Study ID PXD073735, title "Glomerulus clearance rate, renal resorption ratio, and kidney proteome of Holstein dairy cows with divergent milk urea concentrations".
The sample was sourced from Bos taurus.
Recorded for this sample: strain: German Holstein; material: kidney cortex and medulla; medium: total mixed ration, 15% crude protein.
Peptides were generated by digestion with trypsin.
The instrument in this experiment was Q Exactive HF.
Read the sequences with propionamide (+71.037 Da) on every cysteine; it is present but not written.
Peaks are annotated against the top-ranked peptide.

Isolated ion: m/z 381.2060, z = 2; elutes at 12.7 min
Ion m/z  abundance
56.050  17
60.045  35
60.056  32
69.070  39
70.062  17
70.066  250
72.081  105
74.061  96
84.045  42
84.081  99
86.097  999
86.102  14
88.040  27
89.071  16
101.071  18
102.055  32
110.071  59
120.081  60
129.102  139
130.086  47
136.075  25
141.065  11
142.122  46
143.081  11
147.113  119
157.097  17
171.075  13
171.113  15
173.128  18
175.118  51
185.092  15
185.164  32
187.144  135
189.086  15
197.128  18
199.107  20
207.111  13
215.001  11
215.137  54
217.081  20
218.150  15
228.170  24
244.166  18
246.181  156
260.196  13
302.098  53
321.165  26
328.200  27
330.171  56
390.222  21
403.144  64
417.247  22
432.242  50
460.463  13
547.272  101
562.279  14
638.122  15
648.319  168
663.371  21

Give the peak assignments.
{"147.113": "y1 +K", "246.181": "y2 +V", "432.242": "y4 +AD", "547.272": "y5 +D", "648.319": "y6 +T", "215.137": "b2 +IT", "129.102": "y1-H2O", "130.086": "y1-NH3", "228.170": "y2-H2O", "197.128": "b2-H2O", "187.144": "a2", "189.086": "int(TD-CO)", "217.081": "int(TD)", "302.098": "int(DAD)", "403.144": "int(TDAD)", "72.081": "V immonium", "74.061": "T immonium", "84.081": "K-NH3 immonium", "86.097": "L/I immonium", "88.040": "D immonium"}

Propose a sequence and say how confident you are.
ITDADVK, 0.98

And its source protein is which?
Large ribosomal subunit protein mL46 (MRPL46, Q3SZ22), residues 135 to 141.

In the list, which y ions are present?
y1, y2, y4, y5 and y6.

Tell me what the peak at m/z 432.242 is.
m/z 432.242 = y4; the last 4 residues (ADVK), charge 1+.

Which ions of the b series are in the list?
b2.